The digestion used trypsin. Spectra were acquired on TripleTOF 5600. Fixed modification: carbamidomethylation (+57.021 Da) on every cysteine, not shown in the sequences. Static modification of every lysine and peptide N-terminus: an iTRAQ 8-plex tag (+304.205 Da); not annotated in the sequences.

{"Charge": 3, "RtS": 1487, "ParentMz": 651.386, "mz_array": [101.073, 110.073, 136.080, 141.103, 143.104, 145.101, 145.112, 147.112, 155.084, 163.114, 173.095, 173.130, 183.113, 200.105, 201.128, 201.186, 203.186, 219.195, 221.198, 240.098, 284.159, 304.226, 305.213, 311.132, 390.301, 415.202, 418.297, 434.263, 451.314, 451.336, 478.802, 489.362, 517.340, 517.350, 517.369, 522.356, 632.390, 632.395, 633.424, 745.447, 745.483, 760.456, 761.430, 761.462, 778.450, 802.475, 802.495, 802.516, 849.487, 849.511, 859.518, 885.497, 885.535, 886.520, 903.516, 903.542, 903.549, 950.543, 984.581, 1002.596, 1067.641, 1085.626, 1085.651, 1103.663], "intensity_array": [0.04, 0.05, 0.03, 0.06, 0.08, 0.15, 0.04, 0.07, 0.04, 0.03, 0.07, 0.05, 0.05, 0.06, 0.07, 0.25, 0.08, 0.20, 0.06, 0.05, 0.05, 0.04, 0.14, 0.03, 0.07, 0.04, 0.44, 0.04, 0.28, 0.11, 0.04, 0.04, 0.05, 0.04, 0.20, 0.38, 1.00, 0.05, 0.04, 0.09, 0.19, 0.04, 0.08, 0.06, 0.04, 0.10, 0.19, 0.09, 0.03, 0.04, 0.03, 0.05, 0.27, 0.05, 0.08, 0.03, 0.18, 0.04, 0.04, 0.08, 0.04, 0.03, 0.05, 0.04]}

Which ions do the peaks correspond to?
y1 = 451.314, y2 = 522.356, y5 = 849.511, y6 = 950.543, b1 = 418.297, b2 = 517.369, b3 = 632.390, b4 = 745.483, b5 = 802.495, b6 = 903.542, b7 = 1002.596, b8 = 1103.663, y4-18 = 760.456, b6-18 = 885.535, b8-18 = 1085.651, a1 = 390.301, a2 = 489.362, intact tag = 305.213

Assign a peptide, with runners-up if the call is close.
LVDIGTVTAQQAK
P(correct): 99%

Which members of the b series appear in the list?
b1, b2, b3, b4, b5, b6, b7 and b8.

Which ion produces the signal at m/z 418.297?
m/z: 418.297 | Ion: b1 | Description: the first residue (L), charge 1+

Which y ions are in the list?
y1, y2, y5 and y6.